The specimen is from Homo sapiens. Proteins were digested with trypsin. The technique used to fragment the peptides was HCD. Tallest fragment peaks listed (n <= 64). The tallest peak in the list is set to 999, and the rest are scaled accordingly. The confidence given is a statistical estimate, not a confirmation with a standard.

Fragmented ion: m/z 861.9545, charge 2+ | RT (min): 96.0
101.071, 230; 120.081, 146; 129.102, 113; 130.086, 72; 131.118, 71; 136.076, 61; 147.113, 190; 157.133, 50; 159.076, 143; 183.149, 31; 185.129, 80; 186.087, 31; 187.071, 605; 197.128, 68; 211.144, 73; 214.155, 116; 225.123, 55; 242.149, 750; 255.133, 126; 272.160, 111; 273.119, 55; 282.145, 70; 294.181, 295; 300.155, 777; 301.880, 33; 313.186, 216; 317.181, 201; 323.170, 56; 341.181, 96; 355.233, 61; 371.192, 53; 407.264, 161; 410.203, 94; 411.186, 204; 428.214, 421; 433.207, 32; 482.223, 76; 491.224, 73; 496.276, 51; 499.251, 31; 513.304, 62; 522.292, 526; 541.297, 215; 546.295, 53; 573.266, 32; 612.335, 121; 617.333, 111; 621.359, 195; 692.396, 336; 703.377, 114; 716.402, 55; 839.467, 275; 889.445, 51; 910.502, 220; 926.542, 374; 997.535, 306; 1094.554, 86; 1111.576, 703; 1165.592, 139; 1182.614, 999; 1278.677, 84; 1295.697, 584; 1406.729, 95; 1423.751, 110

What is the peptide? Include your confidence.
DALQLANSAFAVDLFK, almost certain

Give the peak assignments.
101.071 = imm(Q); 120.081 = imm(F); 129.102 = y1-H2O+; 130.086 = y1-NH3+; 147.113 = y1+; 157.133 = internal AL-CO; 159.076 = a2+; 185.129 = internal AL; 186.087 = internal AN; 187.071 = b2+; 214.155 = internal LQ-CO; 242.149 = internal LQ; 272.160 = a3+; 273.119 = internal ANS; 282.145 = b3-H2O+; 294.181 = y2+; 300.155 = b3+; 313.186 = internal ALQ; 355.233 = internal LQL; 407.264 = y3+; 410.203 = b4-H2O+; 411.186 = b4-NH3+; 428.214 = b4+; 433.207 = internal FAVD; 513.304 = a5+; 522.292 = y4+; 541.297 = b5+; 612.335 = b6+; 621.359 = y5+; 692.396 = y6+; 703.377 = y13-H2O++; 839.467 = y7+; 910.502 = y8+; 997.535 = y9+; 1094.554 = y10-NH3+; 1111.576 = y10+; 1165.592 = y11-NH3+; 1182.614 = y11+; 1278.677 = y12-NH3+; 1295.697 = y12+; 1406.729 = y13-NH3+; 1423.751 = y13+

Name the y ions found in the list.
y1, y2, y3, y4, y5, y6, y7, y8, y9, y10, y11, y12 and y13.

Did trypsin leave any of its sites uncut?
Zero missed sites.